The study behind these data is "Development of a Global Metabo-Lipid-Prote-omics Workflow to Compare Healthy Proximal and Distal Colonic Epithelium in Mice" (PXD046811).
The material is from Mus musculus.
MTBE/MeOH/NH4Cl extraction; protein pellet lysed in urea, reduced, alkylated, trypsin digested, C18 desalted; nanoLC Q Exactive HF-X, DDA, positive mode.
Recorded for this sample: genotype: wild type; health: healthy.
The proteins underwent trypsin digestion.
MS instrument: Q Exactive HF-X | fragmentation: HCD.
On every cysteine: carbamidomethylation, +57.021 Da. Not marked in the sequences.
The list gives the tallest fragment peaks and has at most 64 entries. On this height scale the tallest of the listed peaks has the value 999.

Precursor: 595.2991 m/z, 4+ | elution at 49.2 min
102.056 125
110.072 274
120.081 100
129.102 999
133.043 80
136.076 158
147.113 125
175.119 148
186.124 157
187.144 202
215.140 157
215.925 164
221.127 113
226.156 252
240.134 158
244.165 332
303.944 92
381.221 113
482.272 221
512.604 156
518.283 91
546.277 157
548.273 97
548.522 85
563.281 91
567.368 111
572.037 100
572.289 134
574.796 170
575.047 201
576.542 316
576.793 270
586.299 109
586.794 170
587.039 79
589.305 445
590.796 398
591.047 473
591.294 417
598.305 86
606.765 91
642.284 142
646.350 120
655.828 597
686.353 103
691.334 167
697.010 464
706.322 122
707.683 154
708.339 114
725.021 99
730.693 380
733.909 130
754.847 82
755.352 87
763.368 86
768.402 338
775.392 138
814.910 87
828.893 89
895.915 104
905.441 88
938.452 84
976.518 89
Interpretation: EKDNIRQEISIM(+15.99)NCLHHPK (confidence 90%)
Mods: oxidation on M12
Theoretical neutral mass: 2377.1631 Da
Cleavages seen: 6 of 18
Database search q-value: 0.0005
Protein's organism: Mus musculus
Neutral mass: 2377.167 Da
Residues whose order the peaks leave open: E1-K2, D3-M12, N13-L15
Ion assignments:
m/z 147.113: y1
m/z 244.165: y2
m/z 381.221: y3
m/z 518.283: y4
m/z 905.441: y7
m/z 707.683: y17^3+
m/z 129.102: y1-18
m/z 226.156: y2-18
m/z 240.134: b2-18
m/z 598.305: b10-18^2+
m/z 102.056: a1
m/z 590.796: precursor-18^4+
m/z 591.047: precursor-17^4+
m/z 110.072: H immonium
m/z 133.043: C(cam) immonium
m/z 591.294: precursor-17^4+ 13C